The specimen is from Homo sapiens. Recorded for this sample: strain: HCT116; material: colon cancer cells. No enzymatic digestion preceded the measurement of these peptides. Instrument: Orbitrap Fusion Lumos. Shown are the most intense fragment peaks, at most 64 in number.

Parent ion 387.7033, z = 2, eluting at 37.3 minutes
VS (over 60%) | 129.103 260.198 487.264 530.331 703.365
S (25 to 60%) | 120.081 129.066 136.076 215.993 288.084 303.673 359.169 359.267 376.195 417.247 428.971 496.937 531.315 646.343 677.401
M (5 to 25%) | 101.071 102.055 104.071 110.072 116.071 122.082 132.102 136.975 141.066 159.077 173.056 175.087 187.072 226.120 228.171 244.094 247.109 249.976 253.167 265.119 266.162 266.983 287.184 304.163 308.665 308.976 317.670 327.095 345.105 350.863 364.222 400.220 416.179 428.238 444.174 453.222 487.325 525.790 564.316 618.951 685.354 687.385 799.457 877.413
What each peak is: 132.10 y1 +L, 260.20 y2 +K, 359.27 y3 +V, 531.32 y5 +GD, 266.16 y5 2+, 646.34 y6 +D, 703.37 y7 +G, 129.07 b2 +AG, 244.09 b3 +D, 685.35 y7-H2O, 101.07 a2, 288.08 DGD internal, 345.11 GDGD internal, 400.22 GDVK internal
Best hit: AGDGDVKL - very strong
Modified residues: none
Chemical formula: C32H55N9O13
Monoisotopic mass: 773.3919 Da
Explained intensity: 26%
Bonds covered: 6 of 7
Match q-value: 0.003
Organism: Homo sapiens
Neutral mass: 773.392 Da
Order taken from the database: G4-D5
Likely interfering peptide: SRDKFIREL, 3+, precursor 388.56. Ions: 359.17 b3, 417.25 y3, 487.26 b4, 530.33 y4, 677.40 y5